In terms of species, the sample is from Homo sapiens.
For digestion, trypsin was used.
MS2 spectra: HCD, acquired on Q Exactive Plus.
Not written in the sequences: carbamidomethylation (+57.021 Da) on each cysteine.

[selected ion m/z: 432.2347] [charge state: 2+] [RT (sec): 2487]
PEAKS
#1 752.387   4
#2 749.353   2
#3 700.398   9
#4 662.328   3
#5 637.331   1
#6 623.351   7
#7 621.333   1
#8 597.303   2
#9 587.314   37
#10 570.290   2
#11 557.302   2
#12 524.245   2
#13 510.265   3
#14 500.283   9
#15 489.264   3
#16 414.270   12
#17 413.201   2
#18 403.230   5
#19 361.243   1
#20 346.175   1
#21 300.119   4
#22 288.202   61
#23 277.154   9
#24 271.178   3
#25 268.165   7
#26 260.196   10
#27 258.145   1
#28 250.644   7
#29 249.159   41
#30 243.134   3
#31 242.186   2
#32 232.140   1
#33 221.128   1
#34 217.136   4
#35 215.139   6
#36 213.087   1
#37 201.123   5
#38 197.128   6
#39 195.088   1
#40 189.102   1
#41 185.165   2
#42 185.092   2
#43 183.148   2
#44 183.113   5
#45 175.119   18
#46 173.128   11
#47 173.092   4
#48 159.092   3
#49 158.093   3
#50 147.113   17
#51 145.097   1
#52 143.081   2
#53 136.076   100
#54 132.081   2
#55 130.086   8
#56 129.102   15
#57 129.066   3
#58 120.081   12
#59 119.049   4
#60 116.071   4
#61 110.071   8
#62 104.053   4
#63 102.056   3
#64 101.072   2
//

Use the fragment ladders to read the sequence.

Neutral mass 862.455 Da (precursor m/z 432.2347, 2+).

y ions read from the C-terminal end; the starting point is water plus a proton (19.018):
y1 175.119: +156.101 = R
y2 288.202: +113.083 = L/I
y3 403.230: +115.028 = D
y4 500.283: +97.053 = P
y5 587.314: +87.031 = S
y6 700.398: +113.084 = L/I
Final y -> MH+: 163.06 = Y

The peptide comes out as YLSPDIR, calculated mass 862.455 Da. The masses do not tell L from I, so that choice is not read from the ladders.

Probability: 99%
What each peak is: {"y1": 175.119, "y2": 288.202, "y3": 403.230, "y4": 500.283, "y4++": 250.644, "y5": 587.314, "y6": 700.398, "b2": 277.154, "y1-NH3": 158.093, "y2-NH3": 271.178, "y5-NH3": 570.290, "b3-H2O": 346.175, "a2": 249.159, "LS-CO internal": 173.128, "LS-H2O internal": 183.113, "SP internal": 185.092, "LS internal": 201.123, "PD internal": 213.087, "SPD internal": 300.119, "LSPD internal": 413.201, "immonium Y": 136.076}